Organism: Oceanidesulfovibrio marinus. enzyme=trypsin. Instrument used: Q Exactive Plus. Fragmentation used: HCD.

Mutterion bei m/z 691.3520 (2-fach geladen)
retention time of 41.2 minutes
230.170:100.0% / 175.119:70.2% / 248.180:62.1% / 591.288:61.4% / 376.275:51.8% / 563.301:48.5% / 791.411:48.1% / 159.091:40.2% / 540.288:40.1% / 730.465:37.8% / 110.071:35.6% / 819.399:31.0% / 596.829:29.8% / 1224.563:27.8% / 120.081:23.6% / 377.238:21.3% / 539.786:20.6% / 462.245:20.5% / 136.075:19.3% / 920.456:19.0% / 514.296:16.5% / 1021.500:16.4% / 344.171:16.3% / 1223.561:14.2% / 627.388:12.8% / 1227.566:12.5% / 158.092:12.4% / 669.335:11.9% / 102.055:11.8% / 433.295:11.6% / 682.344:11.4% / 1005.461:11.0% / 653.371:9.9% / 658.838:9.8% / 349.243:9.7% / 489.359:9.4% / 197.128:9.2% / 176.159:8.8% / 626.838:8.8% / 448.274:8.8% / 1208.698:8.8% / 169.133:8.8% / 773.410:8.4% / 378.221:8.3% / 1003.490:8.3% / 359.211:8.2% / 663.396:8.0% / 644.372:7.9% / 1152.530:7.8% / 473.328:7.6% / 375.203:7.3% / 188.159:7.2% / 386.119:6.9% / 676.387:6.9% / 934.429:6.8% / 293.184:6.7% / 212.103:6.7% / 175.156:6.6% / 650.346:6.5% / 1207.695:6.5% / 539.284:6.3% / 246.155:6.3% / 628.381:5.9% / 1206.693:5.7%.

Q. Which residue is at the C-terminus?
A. R (arginine).

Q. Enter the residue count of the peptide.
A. 9 amino acid residues.

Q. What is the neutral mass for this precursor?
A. Applying (m/z − 1.00728) × 2 yields 1380.689 Da.

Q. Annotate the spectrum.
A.
* 175.12 = y1+
* 462.25 = y3+
* 591.29 = y4+
* 819.40 = y6+
* 934.43 = y7+
* 1005.46 = y8+
* 377.24 = b1+
* 448.27 = b2+
* 563.30 = b3+
* 676.39 = b4+
* 791.41 = b5+
* 920.46 = b6+
* 1021.50 = b7+
* 158.09 = y1-NH3+
* 344.17 = y2-NH3+
* 1003.49 = b7-H2O+
* 349.24 = a1+
* 682.34 = precursor-H2O++
* 102.06 = immonium E
* 120.08 = immonium F
* 159.09 = immonium W
* 230.17 = cleaved tag

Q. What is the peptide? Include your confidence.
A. (tmt)-FADLDETWR
Confidence: 0.99

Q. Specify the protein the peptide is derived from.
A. Ligand-binding SRPBCC domain-containing protein (E8L03_16085, A0ABX6NL53), residues 15 to 23; number of other genes with the same peptide: 1.